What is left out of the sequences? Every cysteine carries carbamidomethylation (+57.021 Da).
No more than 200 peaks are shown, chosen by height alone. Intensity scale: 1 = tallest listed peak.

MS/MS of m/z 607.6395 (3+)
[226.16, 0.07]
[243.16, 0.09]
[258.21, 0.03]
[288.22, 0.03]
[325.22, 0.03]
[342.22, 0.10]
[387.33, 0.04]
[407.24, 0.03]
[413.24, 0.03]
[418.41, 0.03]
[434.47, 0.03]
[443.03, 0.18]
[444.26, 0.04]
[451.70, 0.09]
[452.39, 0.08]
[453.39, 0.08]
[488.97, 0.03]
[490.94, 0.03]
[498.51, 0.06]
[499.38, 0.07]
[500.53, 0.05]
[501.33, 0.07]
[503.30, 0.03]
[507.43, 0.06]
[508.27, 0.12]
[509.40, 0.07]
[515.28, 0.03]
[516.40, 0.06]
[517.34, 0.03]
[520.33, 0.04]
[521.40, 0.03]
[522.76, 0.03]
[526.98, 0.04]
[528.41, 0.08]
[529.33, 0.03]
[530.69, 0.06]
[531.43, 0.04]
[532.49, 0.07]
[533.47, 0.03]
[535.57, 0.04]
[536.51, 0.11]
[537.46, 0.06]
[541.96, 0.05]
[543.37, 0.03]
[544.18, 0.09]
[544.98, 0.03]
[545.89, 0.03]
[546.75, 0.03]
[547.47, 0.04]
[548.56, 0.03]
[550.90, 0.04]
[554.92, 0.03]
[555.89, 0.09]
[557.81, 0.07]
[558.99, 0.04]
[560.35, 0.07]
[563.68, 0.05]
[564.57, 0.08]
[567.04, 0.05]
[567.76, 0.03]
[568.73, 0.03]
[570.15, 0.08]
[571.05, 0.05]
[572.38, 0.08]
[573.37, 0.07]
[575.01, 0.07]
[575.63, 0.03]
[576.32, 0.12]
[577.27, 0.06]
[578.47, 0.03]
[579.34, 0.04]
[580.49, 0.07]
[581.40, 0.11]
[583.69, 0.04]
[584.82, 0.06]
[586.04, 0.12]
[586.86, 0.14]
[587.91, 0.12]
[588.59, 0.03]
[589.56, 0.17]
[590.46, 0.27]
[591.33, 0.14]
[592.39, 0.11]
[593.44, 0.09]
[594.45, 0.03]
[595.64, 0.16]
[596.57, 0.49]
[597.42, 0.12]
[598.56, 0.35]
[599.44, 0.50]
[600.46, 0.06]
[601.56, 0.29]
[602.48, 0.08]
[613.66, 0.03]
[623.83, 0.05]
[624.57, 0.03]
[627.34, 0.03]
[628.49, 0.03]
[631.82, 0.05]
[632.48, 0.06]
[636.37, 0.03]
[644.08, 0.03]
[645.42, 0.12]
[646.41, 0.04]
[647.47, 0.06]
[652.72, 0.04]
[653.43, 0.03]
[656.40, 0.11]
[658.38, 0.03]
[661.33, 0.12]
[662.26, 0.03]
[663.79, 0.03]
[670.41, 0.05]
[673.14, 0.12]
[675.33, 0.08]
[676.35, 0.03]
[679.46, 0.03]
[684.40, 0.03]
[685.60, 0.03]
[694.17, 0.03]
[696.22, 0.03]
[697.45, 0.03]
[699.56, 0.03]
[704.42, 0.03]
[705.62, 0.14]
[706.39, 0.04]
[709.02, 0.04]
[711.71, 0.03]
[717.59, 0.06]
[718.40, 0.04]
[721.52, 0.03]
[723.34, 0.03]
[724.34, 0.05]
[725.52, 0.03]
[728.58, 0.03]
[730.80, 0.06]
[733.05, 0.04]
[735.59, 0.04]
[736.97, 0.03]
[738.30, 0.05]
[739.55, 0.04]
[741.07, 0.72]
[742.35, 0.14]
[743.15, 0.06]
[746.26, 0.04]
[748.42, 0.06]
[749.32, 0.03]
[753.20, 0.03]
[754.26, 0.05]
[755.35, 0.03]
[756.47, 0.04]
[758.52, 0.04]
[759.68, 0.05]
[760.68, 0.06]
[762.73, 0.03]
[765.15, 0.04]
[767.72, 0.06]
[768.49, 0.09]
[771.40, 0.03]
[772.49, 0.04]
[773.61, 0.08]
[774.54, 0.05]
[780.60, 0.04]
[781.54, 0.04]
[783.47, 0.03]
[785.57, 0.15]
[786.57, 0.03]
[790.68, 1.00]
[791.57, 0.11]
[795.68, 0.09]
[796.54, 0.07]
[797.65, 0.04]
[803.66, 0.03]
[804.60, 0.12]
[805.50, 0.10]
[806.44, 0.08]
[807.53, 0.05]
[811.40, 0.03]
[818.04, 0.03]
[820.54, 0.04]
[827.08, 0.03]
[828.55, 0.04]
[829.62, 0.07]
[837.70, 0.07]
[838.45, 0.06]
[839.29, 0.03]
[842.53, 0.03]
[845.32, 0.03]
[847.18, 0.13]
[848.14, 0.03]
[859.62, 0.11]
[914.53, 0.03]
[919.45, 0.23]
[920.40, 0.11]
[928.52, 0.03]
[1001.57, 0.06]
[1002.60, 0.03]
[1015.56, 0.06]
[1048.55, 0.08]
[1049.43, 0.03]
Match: RLEEFEDEKEQLQK
Posterior probability: 90%
Modified residues: none | Chemical formula: C78H125N21O29 | Theoretical neutral mass: 1819.8952 Da | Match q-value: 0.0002 | Species: Equus caballus | Precursor neutral mass: 1819.897 Da
Peak assignments:
555.89 y13³⁺
645.42 y5
646.41 y5 M+1
773.61 y6
774.54 y6 M+1
804.60 b6
919.45 b7
920.40 b7 M+1
1048.55 b8
1049.43 b8 M+1

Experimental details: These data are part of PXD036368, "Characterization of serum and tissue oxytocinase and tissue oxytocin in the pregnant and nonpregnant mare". This sample is of Equus caballus origin. Protease: trypsin. Mass spectrometer used: Orbitrap Fusion. The fragment scans are low resolution (about ±0.5 m/z).